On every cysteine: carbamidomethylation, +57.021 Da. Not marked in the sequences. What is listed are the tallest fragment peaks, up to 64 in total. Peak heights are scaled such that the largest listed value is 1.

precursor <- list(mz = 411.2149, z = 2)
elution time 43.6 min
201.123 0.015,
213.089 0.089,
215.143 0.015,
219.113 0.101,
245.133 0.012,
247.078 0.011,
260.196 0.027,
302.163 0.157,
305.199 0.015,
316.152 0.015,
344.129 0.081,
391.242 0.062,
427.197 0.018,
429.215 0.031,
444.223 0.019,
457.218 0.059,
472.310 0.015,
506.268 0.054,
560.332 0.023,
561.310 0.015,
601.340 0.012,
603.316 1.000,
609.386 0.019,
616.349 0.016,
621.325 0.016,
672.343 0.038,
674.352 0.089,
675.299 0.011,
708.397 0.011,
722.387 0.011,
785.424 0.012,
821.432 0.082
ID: FAPDMLK, firm, 99%
Molecular formula: C38H60N8O10S
Mass error: -0.1 ppm
Explained intensity: 78%
Bond coverage: 5 of 6
Measured neutral mass: 820.415 Da
Stretches of unproven order: L6-K7
Annotation:
  213.089 int(PD)
  219.113 b2
  245.133 int(ML)
  260.196 y2
  302.163 y5++
  344.129 int(PDM)
  391.242 y3
  506.268 y4
  603.316 y5
  674.352 y6

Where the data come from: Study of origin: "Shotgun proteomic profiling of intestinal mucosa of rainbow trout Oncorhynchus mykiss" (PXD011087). Organism(s): Oncorhynchus mykiss. Recorded for this sample: material: posterior intestinal mucosa; treatment: Yersinia ruckeri biotype 1 (CSF007-82) bath exposure; time: 3 days post exposure; extract: FASP tryptic digest. The digesting enzyme was trypsin. Instrument = TripleTOF 5600.